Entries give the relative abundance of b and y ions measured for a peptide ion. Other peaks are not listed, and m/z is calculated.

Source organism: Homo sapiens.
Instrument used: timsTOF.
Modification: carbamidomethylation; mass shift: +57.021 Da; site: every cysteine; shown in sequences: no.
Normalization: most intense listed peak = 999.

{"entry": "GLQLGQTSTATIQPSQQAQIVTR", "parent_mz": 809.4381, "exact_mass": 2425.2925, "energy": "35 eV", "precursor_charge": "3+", "ions": [[276.167,563,"y2"],[299.171,500,"b3"],[375.235,718,"y3"],[412.255,746,"b4"],[488.319,324,"y4"],[564.312,950,"y10++"],[597.336,535,"b6"],[616.378,739,"y5"],[628.341,999,"y11++"],[687.415,506,"y6"],[698.383,837,"b7"],[735.407,457,"y13++"],[785.415,274,"b8"],[815.473,626,"y7"],[821.450,506,"y15++"],[864.966,703,"y16++"],[886.463,359,"b9"],[915.489,514,"y17++"],[943.532,429,"y8"],[957.500,331,"b10"],[979.519,520,"y18++"],[1030.564,246,"y9"],[1058.548,211,"b11"],[1127.617,626,"y10"],[1128.601,464,"y21++"],[1255.675,436,"y11"],[1299.690,63,"b13"]]}

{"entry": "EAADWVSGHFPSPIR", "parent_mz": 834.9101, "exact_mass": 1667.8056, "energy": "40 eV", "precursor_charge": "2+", "ions": [[387.151,494,"b4"],[472.288,538,"y4"],[569.341,852,"y5"],[573.230,999,"b5"],[672.299,174,"b6"],[716.409,624,"y6"],[759.331,375,"b7"],[853.468,445,"y7"],[910.489,293,"y8"],[953.411,277,"b9"],[997.521,136,"y9"],[1096.590,500,"y10"],[1100.480,239,"b10"],[1282.669,195,"y11"],[1284.564,195,"b12"],[1494.701,293,"b14"]]}

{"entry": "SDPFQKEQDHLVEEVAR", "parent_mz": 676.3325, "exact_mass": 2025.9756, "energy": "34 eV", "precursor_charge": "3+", "ions": [[474.267,626,"y4"],[575.246,855,"b5"],[598.307,999,"y10++"],[603.310,782,"y5"],[663.310,505,"b11++"],[702.378,686,"y6"],[726.876,722,"y12++"],[790.905,999,"y13++"],[815.462,493,"y7"],[912.966,806,"y15++"],[960.442,493,"b8"],[1067.548,241,"y9"]]}

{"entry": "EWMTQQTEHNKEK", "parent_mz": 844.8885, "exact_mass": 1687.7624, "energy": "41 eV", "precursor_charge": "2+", "ions": [[316.129,446,"b2"],[404.250,238,"y3"],[447.170,960,"b3"],[518.293,492,"y4"],[548.217,369,"b4"],[655.352,999,"y5"],[676.276,476,"b5"],[784.395,230,"y6"],[885.442,584,"y7"],[1013.501,200,"y8"],[1141.560,392,"y9"],[1242.607,238,"y10"]]}

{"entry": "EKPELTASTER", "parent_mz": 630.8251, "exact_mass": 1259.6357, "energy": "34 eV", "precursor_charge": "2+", "ions": [[405.209,776,"y3"],[484.240,865,"b4"],[492.241,714,"y4"],[563.278,214,"y5"],[664.326,544,"y6"],[777.410,598,"y7"],[906.453,767,"y8"],[1003.505,999,"y9"]]}

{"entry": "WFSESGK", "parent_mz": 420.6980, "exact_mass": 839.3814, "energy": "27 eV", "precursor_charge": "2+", "ions": [[291.166,269,"y3"],[420.209,122,"y4"],[507.241,560,"y5"],[654.309,999,"y6"],[694.283,284,"b6"]]}

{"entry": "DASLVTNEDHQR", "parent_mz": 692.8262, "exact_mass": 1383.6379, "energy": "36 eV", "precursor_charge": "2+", "ions": [[274.103,404,"b3"],[387.187,372,"b4"],[440.236,999,"y3"],[486.256,358,"b5"],[555.263,386,"y4"],[684.306,139,"y5"],[701.346,144,"b7"],[798.349,130,"y6"],[899.397,339,"y7"],[945.416,288,"b9"],[998.465,758,"y8"],[1198.581,404,"y10"]]}